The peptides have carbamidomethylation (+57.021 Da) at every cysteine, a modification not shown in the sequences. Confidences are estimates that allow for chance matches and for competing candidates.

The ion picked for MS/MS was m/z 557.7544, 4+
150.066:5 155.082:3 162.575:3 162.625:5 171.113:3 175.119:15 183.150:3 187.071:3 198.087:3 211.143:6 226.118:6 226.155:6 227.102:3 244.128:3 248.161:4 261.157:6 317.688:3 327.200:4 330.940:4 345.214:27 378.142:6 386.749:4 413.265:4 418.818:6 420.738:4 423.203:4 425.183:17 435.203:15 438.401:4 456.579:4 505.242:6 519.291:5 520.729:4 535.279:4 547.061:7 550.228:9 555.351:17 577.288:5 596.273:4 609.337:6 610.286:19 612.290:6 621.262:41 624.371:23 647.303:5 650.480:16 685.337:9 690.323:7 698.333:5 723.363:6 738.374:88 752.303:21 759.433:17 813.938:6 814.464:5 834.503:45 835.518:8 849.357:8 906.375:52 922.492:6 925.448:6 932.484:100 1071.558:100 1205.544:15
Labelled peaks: y8+ = 906.375, y5+ = 621.262, y6+ = 752.303, y7++ = 425.183, y3+ = 435.203, y1+ = 175.119, b11-H2O+ = 1205.544, y4+ = 550.228, y7+ = 849.357, b13++ = 690.323, b8++ = 423.203, b7+++ = 244.128
Rank 1: KKVGDDSDYQSVGPMADMER (confidence 0.99)
Chemical formula: C91H146N26O35S2; Cleavages seen: 9 of 19; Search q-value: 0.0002; Source protein: Myelin-associated glycoprotein isoform X2 (LOC113072155, A0A6P6MXK2); Position in protein: 580-599; Stretches of unproven order: K1-S7, Y9-V12, M18-E19

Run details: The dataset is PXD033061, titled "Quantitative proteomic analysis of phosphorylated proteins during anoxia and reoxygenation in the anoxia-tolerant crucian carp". Sample species: Carassius carassius. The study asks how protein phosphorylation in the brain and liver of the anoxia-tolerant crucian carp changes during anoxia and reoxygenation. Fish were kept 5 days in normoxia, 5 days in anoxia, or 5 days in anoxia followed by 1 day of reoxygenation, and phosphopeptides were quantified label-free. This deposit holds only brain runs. Conditions of this sample: material: brain; extract: phosphopeptides (TiO2 enrichment). The proteins had been digested by trypsin. Spectra were acquired on Q Exactive.